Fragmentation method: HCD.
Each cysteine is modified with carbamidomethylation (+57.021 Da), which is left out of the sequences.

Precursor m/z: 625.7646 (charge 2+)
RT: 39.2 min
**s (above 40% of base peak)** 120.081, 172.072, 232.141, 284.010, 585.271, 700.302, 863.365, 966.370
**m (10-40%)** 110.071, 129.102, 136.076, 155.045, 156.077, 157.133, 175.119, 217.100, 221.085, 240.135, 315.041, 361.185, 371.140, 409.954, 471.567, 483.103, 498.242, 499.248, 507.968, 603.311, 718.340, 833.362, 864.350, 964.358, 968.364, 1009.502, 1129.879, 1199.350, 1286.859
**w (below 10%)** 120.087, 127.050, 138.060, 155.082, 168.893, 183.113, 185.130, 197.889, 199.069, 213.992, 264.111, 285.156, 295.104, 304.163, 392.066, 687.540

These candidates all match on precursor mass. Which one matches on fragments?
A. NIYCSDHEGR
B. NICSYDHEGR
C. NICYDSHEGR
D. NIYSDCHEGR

C, i.e. NICYDSHEGR. Matches (b and y ions) = 5 for A, 5 for B, 7 for C and 4 for D.

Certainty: 99%
Labelled peaks: 585.27 -> y5+; 232.14 -> y2+; 863.37 -> y7+; 700.30 -> y6+; 175.12 -> y1+; 361.19 -> y3+; 110.07 -> imm(H); 136.08 -> imm(Y); 371.14 -> b3-NH3+; 498.24 -> y4+